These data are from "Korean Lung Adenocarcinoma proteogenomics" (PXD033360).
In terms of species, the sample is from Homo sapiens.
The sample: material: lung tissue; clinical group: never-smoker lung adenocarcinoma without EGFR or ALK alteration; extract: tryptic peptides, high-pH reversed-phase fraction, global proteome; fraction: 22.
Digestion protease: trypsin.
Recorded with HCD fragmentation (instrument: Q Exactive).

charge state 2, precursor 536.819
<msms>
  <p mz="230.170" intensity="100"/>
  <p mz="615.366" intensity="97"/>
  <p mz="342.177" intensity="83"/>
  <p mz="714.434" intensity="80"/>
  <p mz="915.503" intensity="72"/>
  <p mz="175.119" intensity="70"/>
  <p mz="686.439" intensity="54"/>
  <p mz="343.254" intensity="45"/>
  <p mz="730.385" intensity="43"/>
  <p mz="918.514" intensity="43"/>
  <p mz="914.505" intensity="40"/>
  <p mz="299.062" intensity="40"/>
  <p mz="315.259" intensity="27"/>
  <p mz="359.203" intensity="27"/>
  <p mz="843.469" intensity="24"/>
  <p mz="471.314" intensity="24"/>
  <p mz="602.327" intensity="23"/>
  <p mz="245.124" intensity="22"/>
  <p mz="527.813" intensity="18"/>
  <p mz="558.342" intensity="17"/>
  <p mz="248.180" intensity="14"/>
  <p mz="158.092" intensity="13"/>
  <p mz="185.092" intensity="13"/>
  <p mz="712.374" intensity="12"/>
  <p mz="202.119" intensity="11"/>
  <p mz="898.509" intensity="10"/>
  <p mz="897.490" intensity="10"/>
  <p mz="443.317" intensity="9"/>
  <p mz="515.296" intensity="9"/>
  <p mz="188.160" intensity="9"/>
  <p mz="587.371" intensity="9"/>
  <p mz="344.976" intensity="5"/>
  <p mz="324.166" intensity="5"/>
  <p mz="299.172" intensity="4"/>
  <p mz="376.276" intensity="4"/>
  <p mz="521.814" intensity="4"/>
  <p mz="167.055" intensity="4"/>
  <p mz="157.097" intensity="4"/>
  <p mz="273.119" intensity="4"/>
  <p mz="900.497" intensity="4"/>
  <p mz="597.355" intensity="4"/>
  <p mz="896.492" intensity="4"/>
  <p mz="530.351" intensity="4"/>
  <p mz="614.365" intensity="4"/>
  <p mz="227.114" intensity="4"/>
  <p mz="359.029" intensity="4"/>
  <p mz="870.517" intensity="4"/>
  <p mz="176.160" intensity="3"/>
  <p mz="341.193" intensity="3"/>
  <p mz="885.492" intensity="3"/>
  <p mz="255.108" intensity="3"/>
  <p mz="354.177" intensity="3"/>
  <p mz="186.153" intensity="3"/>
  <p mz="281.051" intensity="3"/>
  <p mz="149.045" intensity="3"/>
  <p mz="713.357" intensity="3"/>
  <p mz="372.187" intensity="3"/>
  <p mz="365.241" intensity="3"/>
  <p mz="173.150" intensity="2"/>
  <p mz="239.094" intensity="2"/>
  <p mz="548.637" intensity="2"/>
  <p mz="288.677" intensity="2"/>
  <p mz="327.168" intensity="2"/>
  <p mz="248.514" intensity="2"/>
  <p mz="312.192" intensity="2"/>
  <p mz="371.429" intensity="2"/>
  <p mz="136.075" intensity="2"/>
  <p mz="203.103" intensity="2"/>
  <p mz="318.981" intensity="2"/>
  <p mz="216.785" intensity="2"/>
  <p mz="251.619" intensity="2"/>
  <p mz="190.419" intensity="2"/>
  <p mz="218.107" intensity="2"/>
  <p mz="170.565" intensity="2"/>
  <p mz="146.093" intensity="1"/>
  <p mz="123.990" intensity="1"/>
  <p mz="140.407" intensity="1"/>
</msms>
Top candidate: [TMT6plex]-LQSGVPSR (0.99)
Mods: a TMT 6/10/11-plex tag on the N-terminus
Formula: C43[13C]4H82N13[15N]O14
Intensity explained: 69%
Bonds covered: 6 of 7
Fragment annotation:
* 175.12 = y1
* 359.20 = y3
* 515.30 = y5
* 602.33 = y6
* 730.39 = y7
* 343.25 = b1
* 471.31 = b2
* 558.34 = b3
* 615.37 = b4
* 714.43 = b5
* 158.09 = y1-NH3
* 245.12 = y2-NH3
* 341.19 = y3-H2O
* 342.18 = y3-NH3
* 712.37 = y7-H2O
* 713.36 = y7-NH3
* 597.36 = b4-H2O
* 315.26 = a1
* 443.32 = a2
* 530.35 = a3
* 587.37 = a4
* 686.44 = a5
* 527.81 = p-H2O^2+
* 157.10 = int. GV
* 185.09 = int. PS
* 255.11 = int. QSG-H2O
* 273.12 = int. QSG
* 372.19 = int. QSGV
* 230.17 = tag ion